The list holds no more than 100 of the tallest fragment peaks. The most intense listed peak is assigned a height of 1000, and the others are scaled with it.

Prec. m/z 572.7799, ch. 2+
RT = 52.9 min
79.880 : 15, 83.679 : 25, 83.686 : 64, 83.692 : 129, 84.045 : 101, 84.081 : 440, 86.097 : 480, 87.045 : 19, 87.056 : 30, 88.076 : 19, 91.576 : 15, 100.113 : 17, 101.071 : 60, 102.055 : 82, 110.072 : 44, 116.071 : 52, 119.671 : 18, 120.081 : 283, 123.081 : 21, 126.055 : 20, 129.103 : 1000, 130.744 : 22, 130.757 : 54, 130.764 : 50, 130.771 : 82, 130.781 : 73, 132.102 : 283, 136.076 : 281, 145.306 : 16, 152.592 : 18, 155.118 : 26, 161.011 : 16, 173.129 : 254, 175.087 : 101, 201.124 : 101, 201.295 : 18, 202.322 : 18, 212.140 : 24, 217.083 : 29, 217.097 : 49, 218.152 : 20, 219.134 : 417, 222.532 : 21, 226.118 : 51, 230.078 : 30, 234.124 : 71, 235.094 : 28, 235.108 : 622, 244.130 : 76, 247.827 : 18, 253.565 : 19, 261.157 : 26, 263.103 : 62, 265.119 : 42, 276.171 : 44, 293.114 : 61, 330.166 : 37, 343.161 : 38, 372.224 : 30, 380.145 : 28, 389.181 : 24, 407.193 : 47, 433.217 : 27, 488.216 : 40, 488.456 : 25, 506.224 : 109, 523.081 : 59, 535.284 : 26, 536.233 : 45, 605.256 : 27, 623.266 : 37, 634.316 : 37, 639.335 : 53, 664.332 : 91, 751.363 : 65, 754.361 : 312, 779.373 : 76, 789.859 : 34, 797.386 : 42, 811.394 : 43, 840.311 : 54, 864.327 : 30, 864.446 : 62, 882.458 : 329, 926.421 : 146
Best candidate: DFKDKYESL
Reliability: 0.99
Modifications: none | Elemental formula: C52H77N11O18 | Source protein: Deoxycytidine kinase (DCK, P27707) | Location: 241-249 | Observed mass: 1143.545 Da
Interpreted peaks: {"235.108": "a2", "86.097": "immonium L/I", "84.081": "immonium K-NH3", "219.134": "y2", "882.458": "y7", "754.361": "y6", "120.081": "immonium F", "132.102": "y1", "136.076": "immonium Y", "926.421": "b7", "506.224": "b4", "84.045": "immonium E-H2O", "201.124": "y2-H2O", "102.055": "immonium E", "244.130": "int. KD", "779.373": "b6-H2O", "864.446": "y7-H2O", "263.103": "b2", "293.114": "int. YE", "639.335": "y5", "407.193": "int. DKY", "536.233": "int. DKYE", "276.171": "int. FK", "797.386": "b6", "265.119": "int. YE-CO", "488.216": "b4-H2O", "634.316": "b5", "330.166": "y3-H2O", "372.224": "int. KDK", "217.083": "int. ES", "380.145": "int. YES", "433.217": "y7-NH3^2", "535.284": "int. KDKY"}

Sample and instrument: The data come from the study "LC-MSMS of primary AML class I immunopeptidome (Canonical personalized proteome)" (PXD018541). Organism of origin: Homo sapiens. Sample conditions: material: leukemic blasts; clinical group: acute myeloid leukemia; extract: MHC class I peptides. The peptides went into the measurement without being digested by a protease. Instrument: Q Exactive HF.